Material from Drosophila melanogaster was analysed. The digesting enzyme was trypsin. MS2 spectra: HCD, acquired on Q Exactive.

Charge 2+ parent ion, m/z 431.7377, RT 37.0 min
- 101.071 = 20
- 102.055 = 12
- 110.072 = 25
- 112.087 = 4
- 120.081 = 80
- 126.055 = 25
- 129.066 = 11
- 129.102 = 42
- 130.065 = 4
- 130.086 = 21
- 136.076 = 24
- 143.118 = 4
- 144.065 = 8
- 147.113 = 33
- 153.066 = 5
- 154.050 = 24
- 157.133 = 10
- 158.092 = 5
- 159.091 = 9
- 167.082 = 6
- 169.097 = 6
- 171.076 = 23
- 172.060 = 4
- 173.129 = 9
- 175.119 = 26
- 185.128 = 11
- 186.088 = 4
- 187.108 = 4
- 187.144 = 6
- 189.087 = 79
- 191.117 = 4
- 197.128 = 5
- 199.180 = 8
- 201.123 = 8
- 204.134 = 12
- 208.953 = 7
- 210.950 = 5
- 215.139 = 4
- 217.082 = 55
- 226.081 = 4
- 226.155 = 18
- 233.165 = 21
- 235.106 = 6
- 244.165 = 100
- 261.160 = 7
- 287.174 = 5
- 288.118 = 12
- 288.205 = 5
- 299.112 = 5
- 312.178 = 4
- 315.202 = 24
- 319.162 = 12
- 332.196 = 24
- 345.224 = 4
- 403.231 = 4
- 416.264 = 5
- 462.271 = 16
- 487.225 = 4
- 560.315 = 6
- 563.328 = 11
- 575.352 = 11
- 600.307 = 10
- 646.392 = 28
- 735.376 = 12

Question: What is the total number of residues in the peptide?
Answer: 8 residues in total.

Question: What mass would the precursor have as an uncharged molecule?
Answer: It is 861.461 Da, since (m/z − 1.00728) × 2 gives that value.

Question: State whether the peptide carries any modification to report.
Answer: None.

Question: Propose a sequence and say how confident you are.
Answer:
1) SEALFAPK [confident, 99%]

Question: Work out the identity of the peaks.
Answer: 102.055: imm E; 120.081: imm F; 129.102: y1-H2O; 130.086: y1-NH3; 147.113: y1; 157.133: internal AL-CO; 169.097: internal AP; 185.128: internal AL; 189.087: a2; 217.082: b2; 226.155: y2-H2O; 233.165: internal LF-CO; 244.165: y2; 261.160: internal LF; 288.118: b3; 315.202: y3; 332.196: internal ALF; 403.231: internal ALFA; 462.271: y4; 575.352: y5; 646.392: y6